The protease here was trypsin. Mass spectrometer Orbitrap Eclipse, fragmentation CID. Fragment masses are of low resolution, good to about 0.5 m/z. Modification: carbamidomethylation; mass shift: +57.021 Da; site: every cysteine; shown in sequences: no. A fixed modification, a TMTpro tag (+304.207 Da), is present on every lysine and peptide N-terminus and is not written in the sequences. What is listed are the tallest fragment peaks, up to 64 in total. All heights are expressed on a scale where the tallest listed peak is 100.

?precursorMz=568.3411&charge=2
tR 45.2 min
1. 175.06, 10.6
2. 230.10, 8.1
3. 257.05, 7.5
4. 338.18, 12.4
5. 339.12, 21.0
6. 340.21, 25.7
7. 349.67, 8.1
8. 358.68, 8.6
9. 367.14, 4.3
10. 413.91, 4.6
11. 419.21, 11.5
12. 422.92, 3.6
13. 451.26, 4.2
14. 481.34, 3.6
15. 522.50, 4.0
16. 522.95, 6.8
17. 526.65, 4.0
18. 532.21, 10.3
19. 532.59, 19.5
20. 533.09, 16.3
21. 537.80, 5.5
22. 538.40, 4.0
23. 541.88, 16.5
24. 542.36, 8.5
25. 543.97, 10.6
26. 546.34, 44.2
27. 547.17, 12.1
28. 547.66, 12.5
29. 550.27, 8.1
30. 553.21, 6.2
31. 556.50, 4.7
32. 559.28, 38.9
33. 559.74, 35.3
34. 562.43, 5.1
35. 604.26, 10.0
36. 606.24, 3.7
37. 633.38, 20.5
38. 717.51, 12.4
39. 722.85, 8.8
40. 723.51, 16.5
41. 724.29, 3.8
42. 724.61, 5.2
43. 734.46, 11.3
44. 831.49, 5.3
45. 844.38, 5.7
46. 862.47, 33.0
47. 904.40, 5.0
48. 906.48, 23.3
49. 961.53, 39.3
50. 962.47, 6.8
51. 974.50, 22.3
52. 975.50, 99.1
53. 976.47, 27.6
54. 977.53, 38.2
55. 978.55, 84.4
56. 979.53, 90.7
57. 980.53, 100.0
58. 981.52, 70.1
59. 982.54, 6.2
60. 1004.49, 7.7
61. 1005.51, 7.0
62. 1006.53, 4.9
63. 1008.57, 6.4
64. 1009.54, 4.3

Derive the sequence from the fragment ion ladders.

The precursor appears at m/z 568.3411 with charge 2+; its neutral mass is 1134.668 Da.

y ions read from the C-terminal end; the starting point is water plus a proton (19.018):
y1 175.06: +156.04 = R
y? 604.26: +429.20 = residues not identified by this step
y? 717.51: +113.25 = L/I
Going from the last y ion to the whole peptide (MH+): 418.16 = N with the terminal +304.21

b series | from N-terminus | start H+ (1.007):
b1 419.21: +418.20 = N with the terminal +304.21
b2 532.21: +113.00 = L/I
b3 633.38: +101.17 = T
b4 734.46: +101.08 = T
b5 862.47: +128.01 = Q
b6 961.53: +99.06 = V
Whole peptide (MH+, less water) minus the last b ion: 156.13 = R

Match: NLTTQVR, calculated mass 1134.668 Da. These steps cannot tell L from I.

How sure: almost certain, 99%
Fragment matches:
175.06 y1
419.21 b1
532.21 b2
559.28 precursor-H2O 2+
604.26 y5
633.38 b3
717.51 y6
734.46 b4
862.47 b5
961.53 b6
962.47 b6 iso1